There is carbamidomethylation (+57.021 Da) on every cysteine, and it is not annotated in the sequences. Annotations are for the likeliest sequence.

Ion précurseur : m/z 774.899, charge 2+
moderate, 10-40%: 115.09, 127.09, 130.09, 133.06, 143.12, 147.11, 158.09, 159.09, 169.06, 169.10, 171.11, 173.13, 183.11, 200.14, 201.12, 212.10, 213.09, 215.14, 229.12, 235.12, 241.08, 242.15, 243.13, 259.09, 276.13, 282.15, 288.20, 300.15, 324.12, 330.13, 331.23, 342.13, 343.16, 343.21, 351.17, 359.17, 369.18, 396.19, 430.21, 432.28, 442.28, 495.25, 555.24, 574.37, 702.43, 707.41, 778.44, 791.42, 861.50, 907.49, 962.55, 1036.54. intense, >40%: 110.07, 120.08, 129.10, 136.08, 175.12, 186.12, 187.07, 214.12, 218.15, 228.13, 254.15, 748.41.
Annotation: F immonium 120.08; y1-H2O 129.10; b2 187.07; y2 218.15; y1 147.11; NVE internal 343.16; b2-H2O 169.06; y4 432.28; y2-NH3 201.12; y9 1036.54; b3-H2O 282.15; b4-H2O 396.19; b3 300.15; y2-H2O 200.14; y1-NH3 130.09; b5-H2O 495.25; EEA internal 330.13; y3 331.23; y6 707.41; y8 907.49; y7 778.44
Interpretation: EGINVEEAFQTIAK
How sure: 0.99
Molecular formula: C68H109N17O24 | Calculated mass: 1547.7831 Da | Bond coverage: 10 of 13 | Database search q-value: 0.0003 | Neutral mass: 1547.783 Da | Order not shown by the fragments: E1-G2, N4-V5, F9-Q10

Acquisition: The peptides come from proteins digested with trypsin. Fragmentation used: HCD.